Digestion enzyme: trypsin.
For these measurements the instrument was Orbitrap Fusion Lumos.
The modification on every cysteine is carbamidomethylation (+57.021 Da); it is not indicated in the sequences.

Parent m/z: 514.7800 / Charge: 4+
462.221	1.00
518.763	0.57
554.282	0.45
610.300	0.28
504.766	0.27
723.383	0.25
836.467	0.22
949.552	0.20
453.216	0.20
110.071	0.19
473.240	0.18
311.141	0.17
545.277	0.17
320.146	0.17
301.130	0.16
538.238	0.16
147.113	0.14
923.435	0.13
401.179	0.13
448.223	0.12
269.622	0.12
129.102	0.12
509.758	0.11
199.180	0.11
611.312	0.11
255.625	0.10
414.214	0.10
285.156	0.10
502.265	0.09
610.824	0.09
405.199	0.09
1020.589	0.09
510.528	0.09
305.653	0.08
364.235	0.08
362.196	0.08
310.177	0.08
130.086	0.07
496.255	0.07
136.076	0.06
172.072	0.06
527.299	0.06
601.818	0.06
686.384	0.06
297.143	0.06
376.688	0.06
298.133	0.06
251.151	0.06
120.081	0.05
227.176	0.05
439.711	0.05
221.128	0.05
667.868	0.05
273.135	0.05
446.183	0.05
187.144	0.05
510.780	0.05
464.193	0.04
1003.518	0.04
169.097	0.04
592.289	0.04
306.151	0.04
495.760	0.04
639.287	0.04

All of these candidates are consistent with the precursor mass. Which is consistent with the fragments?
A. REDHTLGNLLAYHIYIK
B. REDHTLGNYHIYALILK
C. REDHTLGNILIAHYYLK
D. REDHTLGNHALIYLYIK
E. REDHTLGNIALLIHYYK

The peptide is REDHTLGNIALLIHYYK (E). Matched b and y ion counts: 15 for A, 11 for B, 15 for C, 11 for D and 22 for E.

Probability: 99%
Fragment annotation:
147.113: y1
310.177: y2
473.240: y3
610.300: y4
305.653: y4++
723.383: y5
362.196: y5++
836.467: y6
949.552: y7
1020.589: y8
401.179: b3
538.238: b4
269.622: b4++
639.287: b5
320.146: b5++
376.688: b6++
405.199: b7++
923.435: b8
462.221: b8++
518.763: b9++
554.282: b10++
610.824: b11++
129.102: y1-H2O
130.086: y1-NH3
592.289: y4-H2O
297.143: y4-NH3++
311.141: b5-H2O++
453.216: b8-H2O++
509.758: b9-H2O++
545.277: b10-H2O++
601.818: b11-H2O++
510.528: precursor-NH3++++
172.072: internal-GN
199.180: internal-LL-CO
227.176: internal-LL
251.151: internal-IH
273.135: internal-HY-CO
285.156: internal-LGN
301.130: internal-HY
364.235: internal-LIH
414.214: internal-IHY
464.193: internal-HYY
527.299: internal-LIHY
110.071: Imm-H
136.076: Imm-Y
510.780: precursor-NH3++++ isotope